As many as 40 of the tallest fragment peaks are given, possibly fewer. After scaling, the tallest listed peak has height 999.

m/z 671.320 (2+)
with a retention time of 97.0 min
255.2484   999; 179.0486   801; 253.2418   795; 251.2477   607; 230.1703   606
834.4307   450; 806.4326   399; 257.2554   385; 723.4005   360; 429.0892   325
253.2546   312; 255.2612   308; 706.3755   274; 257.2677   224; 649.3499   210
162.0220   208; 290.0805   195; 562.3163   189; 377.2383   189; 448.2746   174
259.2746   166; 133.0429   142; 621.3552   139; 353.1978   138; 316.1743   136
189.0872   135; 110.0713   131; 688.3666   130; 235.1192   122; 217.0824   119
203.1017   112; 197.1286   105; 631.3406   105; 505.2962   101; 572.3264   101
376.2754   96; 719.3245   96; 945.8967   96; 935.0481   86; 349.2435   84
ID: (+229.16)-FAGGSGQISEC(+57.02), probability 99%
PTMs: a TMT 6/10/11-plex tag on the N-terminus and carbamidomethylation on C11 | Theoretical neutral mass: 1340.6234 Da | Intensity explained: 40% | Protein match: Amine oxidase (A0A3Q2DHG4) | Protein positions: 190-200 | Species: Cyprinodon variegatus | Precursor neutral mass: 1340.625 Da | Termini: one end was not made by the enzyme
Ions assigned: 179.0486 y(1); 230.1703 cleaved tag; 834.4307 b(7); 806.4326 a(7); 706.3755 b(6); 649.3499 b(5); 290.0805 y(2)-H2O; 562.3163 b(4); 377.2383 b(1); 448.2746 b(2); 133.0429 imm C(cam); 621.3552 a(5); 688.3666 b(6)-H2O; 631.3406 b(5)-H2O; 505.2962 b(3); 349.2435 a(1)

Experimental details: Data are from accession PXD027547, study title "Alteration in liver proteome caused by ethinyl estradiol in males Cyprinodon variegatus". The analysed material came from Cyprinodon variegatus. Sample details: run type: fraction series; material: liver; sex: male; TMT mix: 5 ethinyl estradiol 100 ng/L pools and 5 solvent control (DMSO) pools; time: 7 days exposure. Proteins were digested with trypsin. Mass spectrometer: LTQ Orbitrap Elite.